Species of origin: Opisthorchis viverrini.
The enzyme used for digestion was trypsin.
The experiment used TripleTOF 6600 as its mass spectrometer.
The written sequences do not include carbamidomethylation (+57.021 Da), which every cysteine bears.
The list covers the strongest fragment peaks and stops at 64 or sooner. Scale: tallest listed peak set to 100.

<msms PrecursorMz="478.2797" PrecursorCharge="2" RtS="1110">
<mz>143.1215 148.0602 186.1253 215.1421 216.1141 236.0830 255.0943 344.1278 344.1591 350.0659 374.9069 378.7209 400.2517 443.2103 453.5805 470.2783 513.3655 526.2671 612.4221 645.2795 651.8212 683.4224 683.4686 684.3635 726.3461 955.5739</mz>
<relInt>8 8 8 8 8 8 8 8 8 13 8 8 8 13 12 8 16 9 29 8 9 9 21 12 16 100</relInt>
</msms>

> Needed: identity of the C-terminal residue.
Lysine, written K.

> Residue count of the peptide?
The peptide has 8 residues.

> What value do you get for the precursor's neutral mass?
Multiplying (m/z − 1.00728) by 2 gives a neutral mass of 954.545 Da.

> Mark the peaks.
y3 +RPK at 400.2517; y4 +L at 513.3655; y5 +V at 612.4221; y6 +A at 683.4686; b4 at 443.2103; b2-18 at 255.0943; prec at 955.5739

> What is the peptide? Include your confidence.
* (ac)-TEAVLRPK [confident, 98%]

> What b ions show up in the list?
b4.

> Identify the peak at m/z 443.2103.
The ion b4 gives the peak at m/z 443.2103; it corresponds to the first 4 residues (TEAV), charge 1+.

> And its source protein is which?
Uncharacterized protein (T265_06287, A0A074ZSY9), residues 2 to 9.

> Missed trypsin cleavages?
The peptide contains none.